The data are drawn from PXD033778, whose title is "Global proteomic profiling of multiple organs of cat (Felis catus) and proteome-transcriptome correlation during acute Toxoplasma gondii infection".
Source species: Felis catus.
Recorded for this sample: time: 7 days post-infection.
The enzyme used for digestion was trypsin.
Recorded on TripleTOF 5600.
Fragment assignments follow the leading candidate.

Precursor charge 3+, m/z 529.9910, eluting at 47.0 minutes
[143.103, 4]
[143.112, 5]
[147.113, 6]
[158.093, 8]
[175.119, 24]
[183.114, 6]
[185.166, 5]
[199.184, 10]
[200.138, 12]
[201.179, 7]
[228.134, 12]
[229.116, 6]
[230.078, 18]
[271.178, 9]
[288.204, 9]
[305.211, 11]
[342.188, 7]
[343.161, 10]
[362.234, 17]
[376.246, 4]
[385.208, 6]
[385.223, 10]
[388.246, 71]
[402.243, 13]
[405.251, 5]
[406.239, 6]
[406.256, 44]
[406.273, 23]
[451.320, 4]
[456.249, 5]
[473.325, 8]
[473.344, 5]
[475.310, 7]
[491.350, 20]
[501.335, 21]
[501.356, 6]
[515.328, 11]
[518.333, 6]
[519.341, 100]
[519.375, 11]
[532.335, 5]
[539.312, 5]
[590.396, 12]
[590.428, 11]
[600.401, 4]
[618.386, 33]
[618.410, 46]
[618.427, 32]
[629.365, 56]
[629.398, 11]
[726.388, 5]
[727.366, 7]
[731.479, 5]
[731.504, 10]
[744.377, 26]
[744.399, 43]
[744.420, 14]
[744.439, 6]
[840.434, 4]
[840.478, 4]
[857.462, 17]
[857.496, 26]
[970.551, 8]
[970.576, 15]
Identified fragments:
* 175.119 = y1 +R
* 288.204 = y2 +L
* 402.243 = y3 +N
* 515.328 = y4 +L
* 629.365 = y5 +N
* 744.399 = y6 +D
* 857.496 = y7 +L
* 970.576 = y8 +L
* 406.256 = b1 +(itraq8)-T
* 519.341 = b2 +L
* 618.410 = b3 +V
* 731.504 = b4 +L
* 158.093 = y1-NH3
* 271.178 = y2-NH3
* 385.223 = y3-NH3
* 726.388 = y6-H2O
* 727.366 = y6-NH3
* 501.335 = b2-H2O
* 600.401 = b3-H2O
* 491.350 = a2
* 590.428 = a3
* 200.138 = int(NL-CO)
* 228.134 = int(NL)
* 229.116 = int(LD)
* 230.078 = int(DN)
* 343.161 = int(LDN)
* 305.211 = whole tag
Match: (itraq8)-TLVLLDNLNLR
Estimated probability: 99%
Lower-ranked matches: none
Error: -9.5 ppm; Share of listed intensity explained: 57%; Bonds covered: 10 of 10; Neutral mass: 1586.951 Da; Order taken from the database: none